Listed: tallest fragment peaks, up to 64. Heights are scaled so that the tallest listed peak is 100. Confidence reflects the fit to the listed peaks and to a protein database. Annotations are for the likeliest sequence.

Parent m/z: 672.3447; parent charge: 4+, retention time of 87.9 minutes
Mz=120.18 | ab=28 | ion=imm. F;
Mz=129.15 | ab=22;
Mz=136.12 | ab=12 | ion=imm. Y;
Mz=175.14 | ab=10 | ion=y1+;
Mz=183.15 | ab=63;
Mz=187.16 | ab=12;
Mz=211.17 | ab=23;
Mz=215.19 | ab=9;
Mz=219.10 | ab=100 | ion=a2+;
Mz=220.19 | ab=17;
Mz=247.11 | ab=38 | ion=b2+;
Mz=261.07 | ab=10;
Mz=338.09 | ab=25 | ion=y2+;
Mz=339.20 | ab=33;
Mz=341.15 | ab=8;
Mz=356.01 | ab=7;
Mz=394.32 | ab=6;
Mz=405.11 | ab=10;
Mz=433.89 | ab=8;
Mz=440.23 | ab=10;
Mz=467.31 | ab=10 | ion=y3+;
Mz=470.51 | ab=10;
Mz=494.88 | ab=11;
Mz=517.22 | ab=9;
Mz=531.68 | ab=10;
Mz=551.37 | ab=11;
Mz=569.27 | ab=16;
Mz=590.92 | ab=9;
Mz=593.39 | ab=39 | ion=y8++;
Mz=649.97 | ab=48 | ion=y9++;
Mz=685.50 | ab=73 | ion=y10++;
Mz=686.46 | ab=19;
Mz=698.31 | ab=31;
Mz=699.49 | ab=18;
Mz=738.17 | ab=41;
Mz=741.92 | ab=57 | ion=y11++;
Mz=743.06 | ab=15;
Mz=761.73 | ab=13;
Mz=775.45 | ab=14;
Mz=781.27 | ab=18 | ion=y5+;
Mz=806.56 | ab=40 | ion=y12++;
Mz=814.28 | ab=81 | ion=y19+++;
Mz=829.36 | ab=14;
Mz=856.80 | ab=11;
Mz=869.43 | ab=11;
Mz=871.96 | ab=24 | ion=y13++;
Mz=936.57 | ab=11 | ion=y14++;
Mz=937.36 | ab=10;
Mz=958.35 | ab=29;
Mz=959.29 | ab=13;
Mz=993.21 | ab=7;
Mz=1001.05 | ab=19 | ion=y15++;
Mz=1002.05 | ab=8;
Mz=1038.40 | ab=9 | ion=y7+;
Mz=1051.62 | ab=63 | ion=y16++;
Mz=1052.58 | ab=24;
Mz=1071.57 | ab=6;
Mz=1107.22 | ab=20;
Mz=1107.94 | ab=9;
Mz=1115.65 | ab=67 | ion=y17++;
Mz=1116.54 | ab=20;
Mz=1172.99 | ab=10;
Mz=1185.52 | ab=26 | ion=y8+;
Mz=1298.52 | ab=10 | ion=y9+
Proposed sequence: FVPIQTEEMELAIFEKWKEYR - 99%
Mods: none; Elemental formula: C126H188N28O35S; Calculated monoisotopic mass: 2685.3513 Da; Mass error: -0.6 ppm; Matched intensity: 55%; Bonds covered: 16 of 20; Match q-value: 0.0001; Precursor neutral mass: 2685.350 Da; Residues the ladder does not order: F1-V2, P3-I4, E15-K16, W17-K18

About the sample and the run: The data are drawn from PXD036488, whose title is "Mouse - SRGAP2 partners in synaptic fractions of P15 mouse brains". organism=Mus musculus. Synaptic membranes were prepared by subcellular fractionation and solubilised in CHAPS, then co-immunoprecipitated with antibody cross-linked to protein G magnetic beads. Proteins were digested on the beads with trypsin/LysC and desalted on C18 StageTips. LC-MS/MS was run on an Orbitrap Fusion. The sample: strain: Swiss; material: brain synaptic membrane fraction; time: postnatal day 15; extract: co-immunoprecipitation, on-bead tryptic digest. Protease: trypsin. Acquired on Orbitrap Fusion with HCD. Low-resolution MS/MS; allow 0.5 m/z on fragment masses.